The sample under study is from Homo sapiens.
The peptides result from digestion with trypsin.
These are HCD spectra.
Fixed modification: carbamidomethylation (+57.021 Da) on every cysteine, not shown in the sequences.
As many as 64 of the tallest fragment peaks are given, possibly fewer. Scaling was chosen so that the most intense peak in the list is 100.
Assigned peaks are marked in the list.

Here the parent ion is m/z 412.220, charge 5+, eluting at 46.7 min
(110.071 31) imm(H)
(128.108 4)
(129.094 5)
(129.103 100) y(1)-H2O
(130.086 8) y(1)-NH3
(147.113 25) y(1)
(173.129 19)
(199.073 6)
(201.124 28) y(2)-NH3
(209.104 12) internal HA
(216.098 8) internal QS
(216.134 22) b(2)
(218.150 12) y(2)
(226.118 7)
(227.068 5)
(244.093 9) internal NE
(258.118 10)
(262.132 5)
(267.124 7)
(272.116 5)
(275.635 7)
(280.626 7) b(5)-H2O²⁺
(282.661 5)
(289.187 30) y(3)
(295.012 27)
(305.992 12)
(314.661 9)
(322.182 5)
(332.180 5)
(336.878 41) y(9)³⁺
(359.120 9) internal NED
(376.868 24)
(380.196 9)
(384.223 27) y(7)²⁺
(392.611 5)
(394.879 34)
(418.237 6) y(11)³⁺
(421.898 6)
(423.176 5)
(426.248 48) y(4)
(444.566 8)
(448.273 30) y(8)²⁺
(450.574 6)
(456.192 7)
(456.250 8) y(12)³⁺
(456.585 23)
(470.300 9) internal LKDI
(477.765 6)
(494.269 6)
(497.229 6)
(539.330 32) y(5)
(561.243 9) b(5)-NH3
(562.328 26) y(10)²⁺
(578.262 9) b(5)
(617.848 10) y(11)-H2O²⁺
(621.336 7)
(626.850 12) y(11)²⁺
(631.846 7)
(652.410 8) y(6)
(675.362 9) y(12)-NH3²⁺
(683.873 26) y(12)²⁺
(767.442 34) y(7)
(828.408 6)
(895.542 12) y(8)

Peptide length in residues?
Residues: 18.

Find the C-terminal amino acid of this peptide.
That is lysine (K).

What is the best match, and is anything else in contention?
SKM(+15.99)QSINEDLKDILHAAK
ID confidence: 0.99

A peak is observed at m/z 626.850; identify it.
The identity of the m/z 626.850 peak is y(11)²⁺: the last 11 residues (EDLKDILHAAK), charge 2+.

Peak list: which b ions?
b2 and b5.

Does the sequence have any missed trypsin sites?
Missed after K2 and K11; count 2.